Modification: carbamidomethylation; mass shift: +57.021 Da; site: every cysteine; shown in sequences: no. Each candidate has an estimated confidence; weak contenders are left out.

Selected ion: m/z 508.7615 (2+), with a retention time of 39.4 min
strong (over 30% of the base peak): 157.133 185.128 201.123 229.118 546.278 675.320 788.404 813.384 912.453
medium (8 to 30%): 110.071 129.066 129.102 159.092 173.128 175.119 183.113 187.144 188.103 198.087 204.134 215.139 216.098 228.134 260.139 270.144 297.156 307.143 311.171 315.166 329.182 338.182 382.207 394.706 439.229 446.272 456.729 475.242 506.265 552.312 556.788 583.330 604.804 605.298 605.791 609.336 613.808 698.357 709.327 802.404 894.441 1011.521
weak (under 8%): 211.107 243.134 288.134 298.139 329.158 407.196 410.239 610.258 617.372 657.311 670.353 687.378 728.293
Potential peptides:
1. DLIEAHYR (prob. 99%)
Elemental formula: C45H69N13O14
Error: -0.2 ppm
Matched intensity: 30%
Bonds covered: 6 of 7
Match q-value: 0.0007
Ions assigned: {"y_1": 175.119, "y_2": 338.182, "y_3": 475.242, "y_4": 546.278, "y_5": 675.320, "y_6": 788.404, "y_6(2+)": 394.706, "b_2": 229.118, "y_5-H2O": 657.311, "y_5-H2O(2+)": 329.158, "b_2-H2O": 211.107, "a_2": 201.123, "immonium H": 110.071}

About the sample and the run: The sample was sourced from Phaffia rhodozyma. Sample details: strain: CBS 6938; genotype: wild type; material: cells; time: 12 h culture; extract: K-ε-GG ubiquitin remnant peptide enrichment. enzyme=trypsin. Fragmentation was carried out by HCD, with Q Exactive HF-X as the instrument.